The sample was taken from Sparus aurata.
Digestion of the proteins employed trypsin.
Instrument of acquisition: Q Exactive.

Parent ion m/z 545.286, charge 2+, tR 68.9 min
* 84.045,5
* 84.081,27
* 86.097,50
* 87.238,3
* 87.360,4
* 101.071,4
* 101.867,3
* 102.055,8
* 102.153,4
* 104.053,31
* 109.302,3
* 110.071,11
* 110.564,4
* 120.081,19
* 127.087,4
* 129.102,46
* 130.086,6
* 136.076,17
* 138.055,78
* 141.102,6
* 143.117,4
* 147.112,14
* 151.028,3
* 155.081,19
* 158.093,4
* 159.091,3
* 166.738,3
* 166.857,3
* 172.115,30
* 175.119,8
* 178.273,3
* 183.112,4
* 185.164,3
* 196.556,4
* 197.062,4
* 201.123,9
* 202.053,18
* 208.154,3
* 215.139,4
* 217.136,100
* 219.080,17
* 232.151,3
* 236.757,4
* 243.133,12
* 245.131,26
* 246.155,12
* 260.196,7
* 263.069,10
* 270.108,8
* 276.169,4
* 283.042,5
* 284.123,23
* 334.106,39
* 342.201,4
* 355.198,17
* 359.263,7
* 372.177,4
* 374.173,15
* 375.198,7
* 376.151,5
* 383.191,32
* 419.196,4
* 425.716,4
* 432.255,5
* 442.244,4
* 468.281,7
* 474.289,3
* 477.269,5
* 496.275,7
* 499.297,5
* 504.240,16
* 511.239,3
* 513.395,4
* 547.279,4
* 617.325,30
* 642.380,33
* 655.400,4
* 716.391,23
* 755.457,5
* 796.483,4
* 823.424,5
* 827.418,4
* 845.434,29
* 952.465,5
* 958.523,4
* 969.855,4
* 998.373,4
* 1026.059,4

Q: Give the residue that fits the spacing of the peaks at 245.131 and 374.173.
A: They sit 129.042 apart, and that matches glutamate (E) (residue mass 129.043).

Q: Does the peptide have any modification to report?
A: No, none.

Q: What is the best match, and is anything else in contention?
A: MLEVIEEAR [99%]

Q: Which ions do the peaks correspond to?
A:
- 175.119: y1
- 246.155: y2
- 375.198: y3
- 504.240: y4
- 617.325: y5
- 716.391: y6
- 845.434: y7
- 958.523: y8
- 245.131: b2
- 374.173: b3
- 158.093: y1-NH3
- 827.418: y7-H2O
- 217.136: a2
- 342.201: LEV internal
- 372.177: IEE internal
- 84.045: E-H2O immonium
- 86.097: L/I immonium
- 102.055: E immonium
- 104.053: M immonium

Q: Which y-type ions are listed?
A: y1, y2, y3, y4, y5, y6, y7 and y8.

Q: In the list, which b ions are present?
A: b2 and b3.